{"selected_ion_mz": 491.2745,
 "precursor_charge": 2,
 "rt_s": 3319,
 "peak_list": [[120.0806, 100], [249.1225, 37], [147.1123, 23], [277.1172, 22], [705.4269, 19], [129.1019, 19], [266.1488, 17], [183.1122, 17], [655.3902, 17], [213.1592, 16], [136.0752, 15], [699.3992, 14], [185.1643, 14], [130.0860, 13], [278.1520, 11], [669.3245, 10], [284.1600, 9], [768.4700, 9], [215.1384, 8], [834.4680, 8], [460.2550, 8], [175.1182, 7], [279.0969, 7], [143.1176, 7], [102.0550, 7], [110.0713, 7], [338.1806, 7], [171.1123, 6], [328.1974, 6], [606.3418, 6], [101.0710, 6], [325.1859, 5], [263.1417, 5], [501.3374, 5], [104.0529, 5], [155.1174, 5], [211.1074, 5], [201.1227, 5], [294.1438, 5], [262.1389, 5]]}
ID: FEGFLAAVK, probability 0.99
Mods: none | Precursor error: +1.4 ppm | Share of listed intensity explained: 52% | Cleavages seen: 4 of 8 | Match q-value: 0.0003 | Protein match: Uncharacterized protein LOC116302084 isoform X1 (LOC116302084, A0A6P8IL38) | Position in protein: 523-531 | Neutral mass: 980.534 Da
Peak labels:
147.1123 y1
501.3374 y5
705.4269 y7
834.4680 y8
277.1172 b2
129.1019 y1-H2O
130.0860 y1-NH3
249.1225 a2
143.1176 AV-CO internal
171.1123 AV internal
102.0550 E immonium
120.0806 F immonium

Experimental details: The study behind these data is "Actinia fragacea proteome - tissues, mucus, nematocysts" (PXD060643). Species of origin: Actinia fragacea. Sample details: material: nematocysts; extract: SDT buffer protein extract, trypsin digest. Digestion: trypsin. Data acquired on Q Exactive HF.